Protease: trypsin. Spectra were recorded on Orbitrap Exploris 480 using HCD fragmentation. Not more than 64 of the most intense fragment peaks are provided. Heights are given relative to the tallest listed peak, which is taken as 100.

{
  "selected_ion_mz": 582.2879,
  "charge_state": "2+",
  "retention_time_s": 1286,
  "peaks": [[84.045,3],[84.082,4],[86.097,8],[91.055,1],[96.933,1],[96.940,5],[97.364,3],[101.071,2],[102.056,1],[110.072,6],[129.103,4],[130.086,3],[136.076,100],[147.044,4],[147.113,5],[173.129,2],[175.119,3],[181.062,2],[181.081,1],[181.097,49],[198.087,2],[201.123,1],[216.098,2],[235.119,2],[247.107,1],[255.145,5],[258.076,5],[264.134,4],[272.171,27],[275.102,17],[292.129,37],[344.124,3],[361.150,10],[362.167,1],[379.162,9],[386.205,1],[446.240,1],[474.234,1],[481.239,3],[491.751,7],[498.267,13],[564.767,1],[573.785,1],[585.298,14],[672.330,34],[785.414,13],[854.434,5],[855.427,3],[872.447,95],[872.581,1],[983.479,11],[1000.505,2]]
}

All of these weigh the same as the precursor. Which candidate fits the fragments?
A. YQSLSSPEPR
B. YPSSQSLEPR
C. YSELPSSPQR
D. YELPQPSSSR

A, namely YQSLSSPEPR.

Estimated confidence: 99%
Identified fragments: Imm-E-H2O at 84.045; Imm-L/I at 86.097; Imm-Q at 101.071; Imm-E at 102.056; Imm-Y at 136.076; int SL-CO at 173.129; y1 at 175.119; int QS-H2O at 198.087; int SL at 201.123; int QS at 216.098; y2-NH3 at 255.145; a2 at 264.134; y2 at 272.171; b2-NH3 at 275.102; b2 at 292.129; b3-H2O at 361.150; b3 at 379.162; b4-H2O at 474.234; y4-NH3 at 481.239; y9-H2O++ at 491.751; y4 at 498.267; y5 at 585.298; y6 at 672.330; y7 at 785.414; y8-H2O at 854.434; y8-NH3 at 855.427; y8 at 872.447; y9-NH3 at 983.479; y9 at 1000.505